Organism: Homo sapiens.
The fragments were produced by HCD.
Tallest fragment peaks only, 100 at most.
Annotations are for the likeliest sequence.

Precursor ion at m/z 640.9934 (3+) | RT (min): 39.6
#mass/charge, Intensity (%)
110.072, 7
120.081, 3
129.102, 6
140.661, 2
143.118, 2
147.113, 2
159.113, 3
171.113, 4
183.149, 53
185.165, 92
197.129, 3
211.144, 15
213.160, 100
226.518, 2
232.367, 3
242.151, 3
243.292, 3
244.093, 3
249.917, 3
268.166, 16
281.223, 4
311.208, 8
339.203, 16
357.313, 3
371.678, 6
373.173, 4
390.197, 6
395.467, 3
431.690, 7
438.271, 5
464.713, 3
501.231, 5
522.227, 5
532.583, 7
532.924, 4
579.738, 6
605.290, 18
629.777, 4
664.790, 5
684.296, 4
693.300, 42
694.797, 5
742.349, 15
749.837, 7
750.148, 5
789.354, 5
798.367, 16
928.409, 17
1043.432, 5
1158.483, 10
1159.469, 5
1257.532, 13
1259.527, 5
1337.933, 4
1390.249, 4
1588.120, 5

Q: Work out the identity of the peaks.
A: imm H (110.072), y1-H2O (129.102), LG-CO internal (143.118), y1 (147.113), LG internal (171.113), IP-CO internal (183.149), a2 (185.165), IP internal (211.144), b2 (213.160), LGA internal (242.151), NE internal (244.093), PLG internal (268.166), PLGA internal (339.203), y6++ (371.678), y3-NH3 (373.173), y3 (390.197), PLGAV internal (438.271), y8++ (464.713), y4-NH3 (501.231), y9++ (522.227), y15+++ (532.583), y10++ (579.738), y5 (605.290), y12++ (664.790), y13-H2O++ (684.296), y13++ (693.300), y6 (742.349), y14++ (749.837), y15-H2O++ (789.354), y15++ (798.367), y8 (928.409), y9 (1043.432), y11 (1257.532)

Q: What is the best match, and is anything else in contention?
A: VLIPLGAVDDGEHSQNEK
Estimated probability: 0.99
Competing matches: none close